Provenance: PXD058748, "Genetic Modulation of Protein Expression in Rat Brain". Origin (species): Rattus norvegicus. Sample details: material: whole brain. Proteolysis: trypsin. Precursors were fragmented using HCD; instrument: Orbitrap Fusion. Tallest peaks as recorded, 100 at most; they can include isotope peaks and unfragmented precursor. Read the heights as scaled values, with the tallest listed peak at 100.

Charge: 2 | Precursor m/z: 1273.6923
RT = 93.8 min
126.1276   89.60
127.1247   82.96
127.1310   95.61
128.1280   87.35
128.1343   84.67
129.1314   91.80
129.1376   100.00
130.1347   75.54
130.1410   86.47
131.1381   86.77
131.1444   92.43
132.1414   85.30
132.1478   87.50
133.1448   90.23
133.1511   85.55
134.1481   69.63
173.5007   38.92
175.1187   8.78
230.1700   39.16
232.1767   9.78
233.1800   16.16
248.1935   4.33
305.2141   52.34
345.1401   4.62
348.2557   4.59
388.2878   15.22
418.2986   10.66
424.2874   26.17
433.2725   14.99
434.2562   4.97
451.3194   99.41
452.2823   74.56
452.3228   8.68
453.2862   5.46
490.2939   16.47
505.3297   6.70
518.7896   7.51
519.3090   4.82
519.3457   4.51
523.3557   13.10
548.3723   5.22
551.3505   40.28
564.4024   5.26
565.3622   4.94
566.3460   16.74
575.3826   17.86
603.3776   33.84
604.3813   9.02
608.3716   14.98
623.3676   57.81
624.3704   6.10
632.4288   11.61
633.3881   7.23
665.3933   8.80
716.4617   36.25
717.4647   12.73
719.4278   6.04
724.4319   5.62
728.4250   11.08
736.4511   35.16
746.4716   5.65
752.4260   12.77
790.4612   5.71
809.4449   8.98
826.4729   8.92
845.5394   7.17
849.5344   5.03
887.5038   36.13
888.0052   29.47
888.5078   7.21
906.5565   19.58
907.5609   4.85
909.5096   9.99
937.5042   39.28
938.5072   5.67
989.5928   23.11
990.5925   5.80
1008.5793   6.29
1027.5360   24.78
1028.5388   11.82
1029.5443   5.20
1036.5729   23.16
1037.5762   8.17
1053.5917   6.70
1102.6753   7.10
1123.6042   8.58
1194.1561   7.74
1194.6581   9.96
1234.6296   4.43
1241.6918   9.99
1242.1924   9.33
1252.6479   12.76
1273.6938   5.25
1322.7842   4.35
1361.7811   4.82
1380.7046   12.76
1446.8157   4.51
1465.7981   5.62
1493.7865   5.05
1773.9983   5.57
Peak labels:
451.3194 → y(1)
566.3460 → y(2)
623.3676 → y(3)
736.4511 → y(4)
849.5344 → y(5)
906.5565 → y(6)
1053.5917 → y(7)
452.2823 → b(1)
551.3505 → b(2)
608.3716 → b(3)
665.3933 → b(4)
752.4260 → b(5)
809.4449 → b(6)
937.5042 → b(7)
1036.5729 → b(8)
1123.6042 → b(9)
1252.6479 → b(10)
1380.7046 → b(11)
1493.7865 → b(12)
719.4278 → y(4)-NH3
989.5928 → y(7)-CH4SO
1102.6753 → y(8)-CH4SO
1446.8157 → y(11)-CH4SO
1234.6296 → b(10)-H2O
424.2874 → a(1)
523.3557 → a(2)
724.4319 → a(5)
909.5096 → a(7)
1008.5793 → a(8)
1465.7981 → a(12)
1241.6918 → precursor-CH4SO(2+)
1273.6938 → precursor(2+)
345.1401 → int(SEQ)
305.2141 → cleaved tag
126.1276 → tag reporter
127.1247 → tag reporter
127.1310 → tag reporter
128.1280 → tag reporter
128.1343 → tag reporter
129.1314 → tag reporter
129.1376 → tag reporter
130.1347 → tag reporter
130.1410 → tag reporter
131.1381 → tag reporter
131.1444 → tag reporter
132.1414 → tag reporter
132.1478 → tag reporter
133.1448 → tag reporter
133.1511 → tag reporter
134.1481 → tag reporter
452.3228 → y(1) 13C
453.2862 → b(1) 13C
624.3704 → y(3) 13C
907.5609 → y(6) 13C
938.5072 → b(7) 13C
990.5925 → y(7)-CH4SO 13C
1037.5762 → b(8) 13C
1242.1924 → precursor-CH4SO(2+) 13C
Interpretation: [TMTpro]-FVGGSGQVSEQIM[Oxidation]GLLGDK[TMTpro] (99%)
Chemical formula: C99[13C]14H186N24[15N]4O35S
Error: -0.3 ppm
Cleavages seen: 18 of 18
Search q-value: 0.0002
Observed mass: 2545.370 Da
Order not fixed by the main ion series: none